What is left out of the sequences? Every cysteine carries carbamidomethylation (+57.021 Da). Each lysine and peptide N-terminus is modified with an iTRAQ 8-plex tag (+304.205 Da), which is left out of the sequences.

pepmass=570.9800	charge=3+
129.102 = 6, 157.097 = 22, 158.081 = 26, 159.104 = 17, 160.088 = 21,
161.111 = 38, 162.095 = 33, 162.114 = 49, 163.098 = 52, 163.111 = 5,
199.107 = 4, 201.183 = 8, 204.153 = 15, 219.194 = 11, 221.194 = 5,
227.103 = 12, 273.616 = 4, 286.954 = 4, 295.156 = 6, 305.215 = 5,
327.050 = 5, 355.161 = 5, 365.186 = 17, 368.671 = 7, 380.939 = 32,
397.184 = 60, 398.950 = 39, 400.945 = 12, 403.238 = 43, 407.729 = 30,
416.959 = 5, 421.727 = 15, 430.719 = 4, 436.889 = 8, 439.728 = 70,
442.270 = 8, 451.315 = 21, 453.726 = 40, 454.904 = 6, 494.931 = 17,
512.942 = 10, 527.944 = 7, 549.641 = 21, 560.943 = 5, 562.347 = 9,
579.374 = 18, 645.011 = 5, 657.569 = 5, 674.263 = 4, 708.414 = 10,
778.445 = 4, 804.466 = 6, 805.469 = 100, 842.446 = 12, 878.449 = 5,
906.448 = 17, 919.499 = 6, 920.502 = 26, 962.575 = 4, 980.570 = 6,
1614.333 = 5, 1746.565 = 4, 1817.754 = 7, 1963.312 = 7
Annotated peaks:
- y1 +K, 451.315
- y2 +Q, 579.374
- y3 +E, 708.414
- y4 +P, 805.469
- y4²⁺, 403.238
- b1 +H, 442.270
- b2²⁺ +M[Oxidation], 295.156
- b3²⁺ +M[Oxidation], 368.671
- b4²⁺ +G, 397.184
- b5 +L, 906.448
- b5²⁺, 453.726
- y2-NH3, 562.347
- b5-CH4SO, 842.446
- a5, 878.449
- prec-CH4SO³⁺, 549.641
- int PEQ, 355.161
- cleaved tag, 305.215
First choice: HM[Oxidation]M[Oxidation]GLPEQK
Estimated probability: 0.90
PTMs: oxidation on M2 and oxidation on M3
Precursor error: +7.4 ppm
Share of listed intensity explained: 35%
Backbone bonds with an ion: 8 of 8
Neutral mass: 1709.918 Da

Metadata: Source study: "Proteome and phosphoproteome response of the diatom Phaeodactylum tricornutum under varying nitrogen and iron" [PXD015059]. The origin of the sample is Phaeodactylum tricornutum. The spectra were recorded on LTQ Orbitrap Velos.